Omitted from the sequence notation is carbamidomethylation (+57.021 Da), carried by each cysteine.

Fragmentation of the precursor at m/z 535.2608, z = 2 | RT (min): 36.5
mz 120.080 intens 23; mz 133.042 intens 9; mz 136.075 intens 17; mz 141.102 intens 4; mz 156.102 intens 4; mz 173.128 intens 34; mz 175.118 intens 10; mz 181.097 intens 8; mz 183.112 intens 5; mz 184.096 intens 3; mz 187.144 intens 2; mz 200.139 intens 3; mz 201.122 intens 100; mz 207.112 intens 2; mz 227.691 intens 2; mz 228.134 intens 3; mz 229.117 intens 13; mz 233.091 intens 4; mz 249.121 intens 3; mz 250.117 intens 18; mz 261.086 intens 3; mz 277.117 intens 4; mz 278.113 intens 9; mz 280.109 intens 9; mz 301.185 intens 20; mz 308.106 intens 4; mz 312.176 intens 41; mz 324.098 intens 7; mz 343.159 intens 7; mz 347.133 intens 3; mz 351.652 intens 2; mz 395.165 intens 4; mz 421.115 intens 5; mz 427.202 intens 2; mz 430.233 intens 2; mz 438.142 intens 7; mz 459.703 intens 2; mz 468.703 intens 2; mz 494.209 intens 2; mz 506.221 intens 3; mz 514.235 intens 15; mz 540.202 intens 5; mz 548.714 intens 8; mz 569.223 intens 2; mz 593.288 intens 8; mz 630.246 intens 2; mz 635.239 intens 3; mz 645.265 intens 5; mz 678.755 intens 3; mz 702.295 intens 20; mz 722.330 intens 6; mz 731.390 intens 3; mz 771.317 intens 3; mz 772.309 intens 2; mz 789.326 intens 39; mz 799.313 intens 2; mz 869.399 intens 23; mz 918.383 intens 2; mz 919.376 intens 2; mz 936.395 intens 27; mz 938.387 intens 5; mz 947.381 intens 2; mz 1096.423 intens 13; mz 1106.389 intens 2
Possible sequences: {"SIFEYEPGK": "99%"}
PTMs: none
Formula: C50H72N10O16
Precursor error: -5.4 ppm
Bond coverage: 5 of 8
From protein: Sorbin and SH3 domain-containing protein 2 (SORBS2, O94875)
Residues: 211-219
Measured neutral mass: 1068.507 Da
Marked peaks:
y3+	301.185
y4+	430.233
y5+	593.288
y6+	722.330
y7+	869.399
b2+	201.122
b2-H2O+	183.112
a2+	173.128
internal FEYE	569.223
imm. F	120.080
imm. Y	136.075

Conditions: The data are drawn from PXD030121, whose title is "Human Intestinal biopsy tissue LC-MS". Taxonomy: Homo sapiens. Sample conditions: material: colon biopsy tissue; clinical group: severe ulcerative colitis; treatment: none (no infliximab history). Peptides were generated by digestion with trypsin. For these measurements the instrument was Orbitrap Exploris 480 and fragmentation was done by HCD.